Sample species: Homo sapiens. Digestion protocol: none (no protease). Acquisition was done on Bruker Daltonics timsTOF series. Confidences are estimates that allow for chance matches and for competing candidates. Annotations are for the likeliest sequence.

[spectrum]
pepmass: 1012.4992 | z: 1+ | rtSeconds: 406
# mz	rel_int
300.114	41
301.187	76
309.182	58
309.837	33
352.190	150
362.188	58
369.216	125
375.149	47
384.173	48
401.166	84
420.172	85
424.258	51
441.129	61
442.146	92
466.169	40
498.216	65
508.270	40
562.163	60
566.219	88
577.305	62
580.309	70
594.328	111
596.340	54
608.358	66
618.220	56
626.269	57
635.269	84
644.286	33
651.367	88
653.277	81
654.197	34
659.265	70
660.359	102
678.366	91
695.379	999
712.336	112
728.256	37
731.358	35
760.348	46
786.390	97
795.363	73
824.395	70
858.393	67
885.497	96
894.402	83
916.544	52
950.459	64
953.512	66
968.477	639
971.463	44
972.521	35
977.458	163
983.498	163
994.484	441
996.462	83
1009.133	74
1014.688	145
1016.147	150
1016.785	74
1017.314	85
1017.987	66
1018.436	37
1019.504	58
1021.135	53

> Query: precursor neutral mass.
1011.492 Da, the result of (m/z minus 1.00728) times 1.

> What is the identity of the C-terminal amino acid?
Arginine, R.

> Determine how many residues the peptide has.
9 residues in total.

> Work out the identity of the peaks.
369.216  y3
401.166  b4-H2O
498.216  b5-H2O
577.305  y5-NH3
594.328  y5
626.269  b6-H2O
644.286  b6
678.366  y6-NH3
695.379  y6
824.395  y7
894.402  y8-NH3
994.484  parent-H2O

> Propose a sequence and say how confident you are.
TSETPQPPR (0.99)